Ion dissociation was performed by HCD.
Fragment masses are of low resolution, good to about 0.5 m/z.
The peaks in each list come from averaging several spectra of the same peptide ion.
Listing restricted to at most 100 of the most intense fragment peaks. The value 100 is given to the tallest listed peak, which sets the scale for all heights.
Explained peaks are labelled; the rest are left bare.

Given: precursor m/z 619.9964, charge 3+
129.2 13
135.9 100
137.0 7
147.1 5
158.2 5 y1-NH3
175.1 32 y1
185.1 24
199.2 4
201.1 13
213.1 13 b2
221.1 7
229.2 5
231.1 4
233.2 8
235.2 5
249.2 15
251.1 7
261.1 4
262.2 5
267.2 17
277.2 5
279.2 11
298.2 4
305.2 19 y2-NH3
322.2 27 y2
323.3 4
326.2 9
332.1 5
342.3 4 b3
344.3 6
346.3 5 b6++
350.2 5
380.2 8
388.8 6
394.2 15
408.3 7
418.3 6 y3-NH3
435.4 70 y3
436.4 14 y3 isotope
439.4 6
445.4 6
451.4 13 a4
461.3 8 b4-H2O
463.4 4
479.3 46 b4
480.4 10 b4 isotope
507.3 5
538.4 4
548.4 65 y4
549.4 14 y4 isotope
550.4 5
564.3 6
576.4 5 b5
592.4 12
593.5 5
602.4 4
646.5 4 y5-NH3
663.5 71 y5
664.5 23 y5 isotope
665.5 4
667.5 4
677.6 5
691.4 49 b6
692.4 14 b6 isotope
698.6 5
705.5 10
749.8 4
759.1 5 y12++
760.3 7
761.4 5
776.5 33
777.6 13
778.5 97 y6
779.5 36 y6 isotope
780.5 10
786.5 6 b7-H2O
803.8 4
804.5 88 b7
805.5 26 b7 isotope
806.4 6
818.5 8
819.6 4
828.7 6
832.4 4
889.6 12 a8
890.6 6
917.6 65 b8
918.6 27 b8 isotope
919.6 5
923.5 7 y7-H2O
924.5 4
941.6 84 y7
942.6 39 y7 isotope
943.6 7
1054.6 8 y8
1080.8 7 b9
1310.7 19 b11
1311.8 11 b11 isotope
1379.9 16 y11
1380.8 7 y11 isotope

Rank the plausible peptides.
VIEHPDILYDDIIFR
Match probability: 99%